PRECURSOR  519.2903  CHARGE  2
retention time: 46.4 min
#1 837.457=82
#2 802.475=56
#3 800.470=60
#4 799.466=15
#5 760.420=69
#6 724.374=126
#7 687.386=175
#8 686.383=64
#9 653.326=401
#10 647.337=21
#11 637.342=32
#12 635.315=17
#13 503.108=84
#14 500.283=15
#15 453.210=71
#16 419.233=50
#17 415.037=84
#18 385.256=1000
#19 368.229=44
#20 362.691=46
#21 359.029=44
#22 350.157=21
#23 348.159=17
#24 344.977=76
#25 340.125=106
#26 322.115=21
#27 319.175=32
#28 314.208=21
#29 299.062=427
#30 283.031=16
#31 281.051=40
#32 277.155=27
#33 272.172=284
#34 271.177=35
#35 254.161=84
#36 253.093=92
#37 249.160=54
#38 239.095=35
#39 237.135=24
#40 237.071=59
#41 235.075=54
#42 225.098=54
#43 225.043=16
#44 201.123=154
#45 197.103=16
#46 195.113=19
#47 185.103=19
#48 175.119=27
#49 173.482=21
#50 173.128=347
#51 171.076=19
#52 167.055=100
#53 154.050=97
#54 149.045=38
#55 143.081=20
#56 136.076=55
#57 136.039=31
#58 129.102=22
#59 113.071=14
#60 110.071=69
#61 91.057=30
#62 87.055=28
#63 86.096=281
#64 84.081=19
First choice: SLLSHDPRL (99%)
Taxon: Homo sapiens; Precursor neutral mass: 1036.566 Da
Marked peaks: [(385.256, "y3"), (500.283, "y4"), (637.342, "y5"), (319.175, "y5 2+"), (724.374, "y6"), (362.691, "y6 2+"), (837.457, "y7"), (419.233, "y7 2+"), (201.123, "b2"), (314.208, "b3"), (653.326, "b6"), (271.177, "y2-NH3"), (368.229, "y3-NH3"), (635.315, "b6-H2O"), (173.128, "a2"), (197.103, "int SH-CO"), (225.098, "int SH"), (253.093, "int HD"), (254.161, "int PR"), (322.115, "int SHD-H2O"), (340.125, "int SHD"), (453.210, "int LSHD"), (86.096, "L/I immonium"), (110.071, "H immonium")]

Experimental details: Source species: Homo sapiens. Experimental condition: run type: fraction series; strain: SK-N-MC expressing HLA-A*02:01; material: cells; health: Ewing sarcoma; treatment: interferon gamma; dose: 100 IU/mL; time: 24 h; extract: HLA class I peptides (bb7.2 immunoprecipitation); fraction: 10. Note that the peptides were measured with no protease digestion. Instrument and fragmentation method: Orbitrap Fusion, HCD.